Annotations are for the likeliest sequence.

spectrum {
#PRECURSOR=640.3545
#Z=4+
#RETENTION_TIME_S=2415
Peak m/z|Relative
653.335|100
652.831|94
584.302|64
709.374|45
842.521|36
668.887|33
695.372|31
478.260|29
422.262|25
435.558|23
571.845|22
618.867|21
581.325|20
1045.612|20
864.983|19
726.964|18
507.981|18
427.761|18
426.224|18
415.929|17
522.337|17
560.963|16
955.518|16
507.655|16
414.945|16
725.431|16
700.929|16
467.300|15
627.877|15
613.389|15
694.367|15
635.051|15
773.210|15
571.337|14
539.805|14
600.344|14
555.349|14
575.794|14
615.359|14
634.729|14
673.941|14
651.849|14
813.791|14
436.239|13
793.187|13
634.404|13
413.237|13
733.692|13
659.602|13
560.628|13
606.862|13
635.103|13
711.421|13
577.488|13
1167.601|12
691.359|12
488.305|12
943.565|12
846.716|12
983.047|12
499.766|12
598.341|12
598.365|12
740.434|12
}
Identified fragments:
b12^3	435.558
int. PLQK	467.300
b9^2	478.260
y10^2	571.337
b11-NH3^2	575.794
b11^2	584.302
int. PLQKM	598.341
y5-NH3	615.359
y11-H2O^2	618.867
y11^2	627.877
b12^2	652.831
b12^2+i	653.335
b13^2	709.374
int. PLQKML	711.421
y7	842.521
y8	943.565
b9	955.518
b11	1167.601
Sequence: GSHGARLLYPDHIPTTPLQKMLL - 90%
Explained intensity: 43%; Bonds covered: 6 of 22; Source protein: Ubiquinone biosynthesis protein COQ4 homolog, mitochondrial (Coq4, Q8BGB8); Residues: 31-53; Taxon: Mus musculus; Observed mass: 2557.389 Da; Order not shown by the fragments: G1-Y9, P10-D11, P14-T15, P17-L23

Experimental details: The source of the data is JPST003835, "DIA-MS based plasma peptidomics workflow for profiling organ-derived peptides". Biological source: Mus musculus. The sample: material: liver; extract: endogenous peptide extract. Was there a digestion step? No, the peptides were measured without protease treatment. The instrument used was timsTOF HT.